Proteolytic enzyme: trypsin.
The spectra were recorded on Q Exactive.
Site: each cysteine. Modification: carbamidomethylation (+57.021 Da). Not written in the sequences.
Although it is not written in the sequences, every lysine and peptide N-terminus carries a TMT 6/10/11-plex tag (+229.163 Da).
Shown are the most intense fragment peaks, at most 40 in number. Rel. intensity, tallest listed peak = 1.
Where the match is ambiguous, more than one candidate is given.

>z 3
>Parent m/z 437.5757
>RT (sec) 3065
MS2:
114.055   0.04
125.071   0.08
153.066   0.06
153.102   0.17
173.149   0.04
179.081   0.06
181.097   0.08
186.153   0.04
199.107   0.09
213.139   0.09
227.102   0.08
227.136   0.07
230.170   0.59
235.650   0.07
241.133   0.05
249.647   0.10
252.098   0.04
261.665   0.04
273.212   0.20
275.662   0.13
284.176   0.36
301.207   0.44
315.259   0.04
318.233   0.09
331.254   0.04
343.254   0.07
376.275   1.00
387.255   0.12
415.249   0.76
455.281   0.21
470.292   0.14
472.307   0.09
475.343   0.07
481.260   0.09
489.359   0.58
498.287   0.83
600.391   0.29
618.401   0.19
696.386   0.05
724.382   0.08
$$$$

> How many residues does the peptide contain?
It contains 7 residues.

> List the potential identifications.
ANT(+79.97)PELK
Estimated probability: 0.99

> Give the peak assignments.
- int PE-CO, 199.107
- int PE, 227.102
- whole tag, 230.170
- a1, 273.212
- b1, 301.207
- y1, 376.275
- a2, 387.255
- b2, 415.249
- y2, 489.359
- b3-H3PO4, 498.287
- y3-H2O, 600.391
- y3, 618.401
- b5-H3PO4, 724.382

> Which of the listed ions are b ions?
b1 and b2.